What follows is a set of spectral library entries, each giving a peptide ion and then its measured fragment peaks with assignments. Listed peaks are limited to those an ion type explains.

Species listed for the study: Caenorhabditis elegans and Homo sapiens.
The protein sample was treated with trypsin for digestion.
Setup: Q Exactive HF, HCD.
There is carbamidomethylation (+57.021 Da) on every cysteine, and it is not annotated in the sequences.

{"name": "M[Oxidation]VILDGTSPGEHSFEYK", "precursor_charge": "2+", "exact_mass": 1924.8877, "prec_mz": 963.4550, "ms2": [[136.076, 8.4, "imm Y"], [147.113, 13.4, "y_1"], [183.113, 11.0, "b_2-CH4SO"], [185.092, 8.6, "internal-SP"], [201.124, 5.3, "internal-LD-CO"], [219.116, 89.5, "a_2"], [229.118, 5.8, "internal-LD"], [247.111, 88.7, "b_2"], [296.197, 18.2, "b_3-CH4SO"], [310.176, 16.9, "y_2"], [332.200, 12.6, "a_3"], [360.195, 100.0, "b_3"], [473.280, 5.4, "b_4"], [586.288, 6.6, "y_4"], [588.305, 4.5, "b_5"], [673.316, 11.4, "y_5"], [810.379, 19.2, "y_6"], [840.398, 4.1, "y_15++"], [996.440, 4.1, "y_8"], [1075.476, 6.2, "y_9-H2O"], [1093.491, 45.1, "y_9"], [1180.530, 19.0, "y_10"], [1281.583, 6.2, "y_11"], [1338.594, 24.6, "y_12"], [1435.599, 6.2, "y_13-H2O"], [1453.625, 31.7, "y_13"], [1548.712, 5.5, "y_14-H2O"], [1566.706, 21.6, "y_14"], [1679.777, 9.3, "y_15"]]}
Confidence: 99%

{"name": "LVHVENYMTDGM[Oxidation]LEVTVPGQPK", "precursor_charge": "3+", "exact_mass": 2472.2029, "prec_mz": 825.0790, "ms2": [[173.129, 4.2, "internal-VT-CO"], [183.113, 4.6, "internal-VT-H2O"], [185.165, 5.3, "a_2"], [197.129, 8.9, "internal-VP"], [201.124, 7.8, "internal-VT"], [205.065, 4.6, "internal-GM[Oxidation]"], [215.139, 9.3, "internal-LE-CO"], [217.082, 3.7, "internal-TD"], [226.156, 7.3, "y_2-H2O"], [229.118, 4.7, "internal-VE"], [237.135, 4.9, "internal-VH"], [243.134, 13.0, "internal-LE"], [244.166, 34.4, "y_2"], [261.126, 3.8, "internal-M[Oxidation]L"], [274.103, 8.9, "internal-TDG"], [283.140, 40.7, "internal-PGQ"], [320.091, 7.1, "internal-DGM[Oxidation]"], [350.219, 17.5, "b_3"], [354.216, 5.4, "y_3-H2O"], [355.196, 6.2, "y_3-NH3"], [382.210, 5.8, "internal-VPGQ"], [421.142, 4.4, "internal-TDGM[Oxidation]"], [429.246, 4.4, "y_4"], [449.289, 7.4, "b_4"], [509.275, 5.0, "y_5-NH3"], [526.299, 100.0, "y_5"], [578.333, 5.5, "b_5"], [621.285, 7.6, "b_11-H2O++"], [625.368, 13.6, "y_6"], [630.289, 12.5, "b_11++"], [692.376, 6.7, "b_6"], [694.805, 3.6, "b_12-H2O++"], [695.298, 4.7, "b_12-NH3++"], [703.809, 3.6, "b_12++"], [726.416, 26.7, "y_7"], [855.438, 23.0, "b_7"], [954.528, 17.0, "y_9"], [986.474, 14.0, "b_8"], [1067.618, 6.3, "y_10"], [1087.518, 4.0, "b_9"], [1202.552, 5.2, "b_10"], [1259.571, 14.5, "b_11"], [1406.612, 8.9, "b_12"]]}
Confidence: 99%